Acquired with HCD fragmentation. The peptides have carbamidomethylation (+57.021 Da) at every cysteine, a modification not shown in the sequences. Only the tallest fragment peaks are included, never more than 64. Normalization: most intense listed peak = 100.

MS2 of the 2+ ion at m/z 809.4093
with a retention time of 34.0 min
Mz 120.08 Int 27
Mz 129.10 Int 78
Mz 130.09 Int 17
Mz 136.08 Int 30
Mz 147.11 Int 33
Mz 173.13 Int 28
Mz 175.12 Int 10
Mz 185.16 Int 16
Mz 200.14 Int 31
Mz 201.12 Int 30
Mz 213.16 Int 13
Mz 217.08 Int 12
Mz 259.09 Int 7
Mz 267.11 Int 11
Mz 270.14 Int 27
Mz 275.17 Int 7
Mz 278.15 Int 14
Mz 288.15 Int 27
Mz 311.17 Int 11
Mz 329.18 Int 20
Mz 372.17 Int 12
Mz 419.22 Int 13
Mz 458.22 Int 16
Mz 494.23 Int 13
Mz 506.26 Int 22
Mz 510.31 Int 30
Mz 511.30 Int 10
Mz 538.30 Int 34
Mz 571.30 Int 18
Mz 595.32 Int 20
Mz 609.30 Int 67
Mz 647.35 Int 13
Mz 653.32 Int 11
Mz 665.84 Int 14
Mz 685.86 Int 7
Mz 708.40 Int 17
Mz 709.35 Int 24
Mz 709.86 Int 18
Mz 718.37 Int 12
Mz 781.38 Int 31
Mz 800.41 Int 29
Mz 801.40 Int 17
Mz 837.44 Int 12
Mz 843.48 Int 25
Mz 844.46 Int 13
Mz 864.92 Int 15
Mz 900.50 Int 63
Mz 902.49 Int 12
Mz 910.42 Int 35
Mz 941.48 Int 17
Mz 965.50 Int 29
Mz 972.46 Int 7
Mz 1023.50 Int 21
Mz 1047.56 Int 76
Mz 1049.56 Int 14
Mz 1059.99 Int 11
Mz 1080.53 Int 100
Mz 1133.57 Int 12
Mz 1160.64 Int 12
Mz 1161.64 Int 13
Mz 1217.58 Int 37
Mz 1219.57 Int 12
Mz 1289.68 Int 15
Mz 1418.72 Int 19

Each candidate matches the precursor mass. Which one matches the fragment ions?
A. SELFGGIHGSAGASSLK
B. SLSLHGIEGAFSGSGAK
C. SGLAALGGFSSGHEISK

Best fit: B
b and y ion matches: 3 for A, 20 for B and 2 for C.

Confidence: probable
Explained peaks:
y1: 147.11
y3: 275.17
y5: 419.22
y6: 506.26
y7: 653.32
y9: 781.38
y10: 910.42
y11: 1023.50
y12: 1080.53
y13: 1217.58
y13++: 609.30
y14++: 665.84
y15++: 709.35
b2: 201.12
b3: 288.15
b5: 538.30
b6: 595.32
b7: 708.40
b8: 837.44
b10: 965.50
y1-H2O: 129.10
y1-NH3: 130.09
b3-H2O: 270.14
a2: 173.13
p-H2O++: 800.41
immonium F: 120.08
Probable co-eluting peptide: AKEEIFGPVQQIMK [z=2] - b2 200.14, y2 278.15, b3 329.18, b4 458.22, b5 571.30, y5 647.35, b6 718.37, y8 900.50, y9 1047.56, y11 1289.68, y12 1418.72